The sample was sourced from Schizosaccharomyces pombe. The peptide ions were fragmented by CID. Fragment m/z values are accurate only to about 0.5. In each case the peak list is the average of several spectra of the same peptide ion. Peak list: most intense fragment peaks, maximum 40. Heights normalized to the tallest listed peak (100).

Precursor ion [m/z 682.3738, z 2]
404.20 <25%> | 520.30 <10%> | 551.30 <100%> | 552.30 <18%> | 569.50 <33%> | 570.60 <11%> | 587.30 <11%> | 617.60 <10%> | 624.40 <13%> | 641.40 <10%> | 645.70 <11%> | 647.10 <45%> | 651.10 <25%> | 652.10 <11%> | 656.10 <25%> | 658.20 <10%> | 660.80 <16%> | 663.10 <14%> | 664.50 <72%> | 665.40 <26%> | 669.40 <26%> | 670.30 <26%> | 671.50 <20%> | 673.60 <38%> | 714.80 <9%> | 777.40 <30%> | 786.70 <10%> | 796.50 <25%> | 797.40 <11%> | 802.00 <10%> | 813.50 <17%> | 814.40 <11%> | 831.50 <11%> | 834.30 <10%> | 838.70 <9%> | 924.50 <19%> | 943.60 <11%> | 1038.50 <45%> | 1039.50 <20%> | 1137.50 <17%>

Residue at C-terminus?
Arginine, R.

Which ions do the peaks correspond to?
| m/z | ion |
|---|---|
| 551.30 | y4 |
| 664.50 | y5 |
| 1038.50 | y8 |
| 673.60 | precursor-H2O^2 |
| 569.50 | y9^2 |
| 777.40 | y6 |
| 665.40 | y5 M+1 |
| 796.50 | b7-NH3 |
| 404.20 | y3 |
| 1039.50 | y8 M+1 |
| 924.50 | y7 |
| 552.30 | y4 M+1 |
| 813.50 | b7 |
| 1137.50 | y9 |
| 814.40 | b7 M+1 |
| 587.30 | b5 |
| 943.60 | b8-NH3 |
| 797.40 | b7-NH3 M+1 |

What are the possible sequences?
LLVNM[Oxidation]LLFNDR
Match probability: 99%

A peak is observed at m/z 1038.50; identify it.
You are looking at y8 at m/z 1038.50, which corresponds to the last 8 residues (NMLLFNDR), charge 1+.

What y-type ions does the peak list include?
y3, y4, y5, y6, y7, y8 and y9.

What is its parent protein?
Exocyst complex component exo84 (exo84, O14226), residues 212 to 222.